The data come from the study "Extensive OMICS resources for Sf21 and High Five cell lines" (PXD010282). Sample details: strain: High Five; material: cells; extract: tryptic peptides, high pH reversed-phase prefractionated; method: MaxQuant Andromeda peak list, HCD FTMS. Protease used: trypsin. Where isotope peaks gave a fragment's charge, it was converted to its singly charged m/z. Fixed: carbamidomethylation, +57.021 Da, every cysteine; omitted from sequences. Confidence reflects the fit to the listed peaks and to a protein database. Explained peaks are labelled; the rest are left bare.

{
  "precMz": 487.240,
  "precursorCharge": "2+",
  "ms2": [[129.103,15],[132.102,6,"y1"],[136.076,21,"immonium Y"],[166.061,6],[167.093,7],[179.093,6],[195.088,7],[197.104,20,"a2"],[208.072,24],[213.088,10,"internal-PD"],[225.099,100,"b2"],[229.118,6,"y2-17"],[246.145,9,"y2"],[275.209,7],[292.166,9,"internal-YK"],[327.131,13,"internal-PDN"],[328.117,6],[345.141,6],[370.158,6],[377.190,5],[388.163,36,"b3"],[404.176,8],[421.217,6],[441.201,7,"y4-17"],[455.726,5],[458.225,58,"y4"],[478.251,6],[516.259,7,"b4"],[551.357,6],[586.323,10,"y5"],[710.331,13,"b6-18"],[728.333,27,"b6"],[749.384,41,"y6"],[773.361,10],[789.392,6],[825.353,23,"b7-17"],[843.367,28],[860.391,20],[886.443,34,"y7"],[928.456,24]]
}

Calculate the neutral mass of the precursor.
With 1.00728 as the proton mass, (m/z − 1.00728) × 2 = 972.465 Da.

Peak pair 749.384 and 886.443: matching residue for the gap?
Between the peaks lies a gap of 137.059, matching histidine (H), for which the residue mass is 137.059.

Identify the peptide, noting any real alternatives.
SHYKPDNL, secure, 99%

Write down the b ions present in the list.
b2, b3, b4 and b6.

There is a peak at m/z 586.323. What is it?
m/z 586.323 is labelled y5, which refers to the last 5 residues (KPDNL), charge 1+.

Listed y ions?
y1, y2, y4, y5, y6 and y7.

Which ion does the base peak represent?
m/z 225.099 corresponds to b2, i.e. the first 2 residues (SH), charge 1+.